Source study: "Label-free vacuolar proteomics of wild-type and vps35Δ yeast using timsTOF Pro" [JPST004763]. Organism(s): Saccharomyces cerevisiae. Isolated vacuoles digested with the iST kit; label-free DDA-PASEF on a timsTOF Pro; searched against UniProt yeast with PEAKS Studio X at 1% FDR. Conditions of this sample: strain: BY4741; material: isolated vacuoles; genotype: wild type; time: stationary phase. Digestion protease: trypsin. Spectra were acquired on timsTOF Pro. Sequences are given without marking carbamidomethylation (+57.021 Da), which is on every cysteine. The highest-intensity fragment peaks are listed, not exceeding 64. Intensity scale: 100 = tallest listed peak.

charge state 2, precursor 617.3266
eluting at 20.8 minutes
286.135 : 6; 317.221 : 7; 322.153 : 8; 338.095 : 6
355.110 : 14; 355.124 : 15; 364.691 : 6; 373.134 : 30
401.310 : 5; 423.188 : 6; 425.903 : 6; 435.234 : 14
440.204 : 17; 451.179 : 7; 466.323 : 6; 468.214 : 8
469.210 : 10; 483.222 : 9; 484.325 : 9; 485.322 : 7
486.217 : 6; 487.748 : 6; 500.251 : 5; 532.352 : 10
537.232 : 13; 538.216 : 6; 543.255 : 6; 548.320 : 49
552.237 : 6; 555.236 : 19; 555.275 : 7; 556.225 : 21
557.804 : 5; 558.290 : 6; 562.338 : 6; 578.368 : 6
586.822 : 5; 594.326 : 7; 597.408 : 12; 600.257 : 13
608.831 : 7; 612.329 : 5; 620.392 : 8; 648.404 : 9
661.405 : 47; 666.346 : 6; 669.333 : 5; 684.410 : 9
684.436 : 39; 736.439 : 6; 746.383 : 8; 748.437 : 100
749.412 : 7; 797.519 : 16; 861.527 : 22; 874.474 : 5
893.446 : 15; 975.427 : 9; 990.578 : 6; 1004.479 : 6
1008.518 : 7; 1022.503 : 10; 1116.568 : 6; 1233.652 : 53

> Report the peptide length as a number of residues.
Length: 10 residues.

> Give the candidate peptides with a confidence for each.
ENELSLLLM(+15.99)R, 0.99

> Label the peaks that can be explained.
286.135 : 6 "unassigned"; 317.221 : 7 "unassigned"; 322.153 : 8 "y2"; 338.095 : 6 "unassigned"
355.110 : 14 "unassigned"; 355.124 : 15 "b3-H2O"; 364.691 : 6 "unassigned"; 373.134 : 30 "b3"
401.310 : 5 "unassigned"; 423.188 : 6 "unassigned"; 425.903 : 6 "unassigned"; 435.234 : 14 "y3"
440.204 : 17 "unassigned"; 451.179 : 7 "unassigned"; 466.323 : 6 "unassigned"; 468.214 : 8 "b4-H2O"
469.210 : 10 "unassigned"; 483.222 : 9 "unassigned"; 484.325 : 9 "y4-CH4SO"; 485.322 : 7 "unassigned"
486.217 : 6 "b4"; 487.748 : 6 "unassigned"; 500.251 : 5 "unassigned"; 532.352 : 10 "unassigned"
537.232 : 13 "unassigned"; 538.216 : 6 "unassigned"; 543.255 : 6 "unassigned"; 548.320 : 49 "y4"
552.237 : 6 "unassigned"; 555.236 : 19 "b5-H2O"; 555.275 : 7 "unassigned"; 556.225 : 21 "b5-NH3"
557.804 : 5 "unassigned"; 558.290 : 6 "unassigned"; 562.338 : 6 "unassigned"; 578.368 : 6 "unassigned"
586.822 : 5 "unassigned"; 594.326 : 7 "unassigned"; 597.408 : 12 "y5-CH4SO"; 600.257 : 13 "unassigned"
608.831 : 7 "unassigned"; 612.329 : 5 "unassigned"; 620.392 : 8 "unassigned"; 648.404 : 9 "unassigned"
661.405 : 47 "y5"; 666.346 : 6 "unassigned"; 669.333 : 5 "unassigned"; 684.410 : 9 "unassigned"
684.436 : 39 "y6-CH4SO"; 736.439 : 6 "unassigned"; 746.383 : 8 "unassigned"; 748.437 : 100 "y6"
749.412 : 7 "unassigned"; 797.519 : 16 "y7-CH4SO"; 861.527 : 22 "y7"; 874.474 : 5 "unassigned"
893.446 : 15 "unassigned"; 975.427 : 9 "unassigned"; 990.578 : 6 "y8"; 1004.479 : 6 "unassigned"
1008.518 : 7 "unassigned"; 1022.503 : 10 "unassigned"; 1116.568 : 6 "unassigned"; 1233.652 : 53 "p"

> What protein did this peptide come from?
ATP-dependent bile acid permease (YBT1, P32386), residues 588 to 597.

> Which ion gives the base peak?
The ion observed at m/z 748.437 is y6. It represents the last 6 residues (SLLLMR), charge 1+.

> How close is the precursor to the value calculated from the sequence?
Calculation gives m/z 617.3290, hence an error of -3.9 ppm.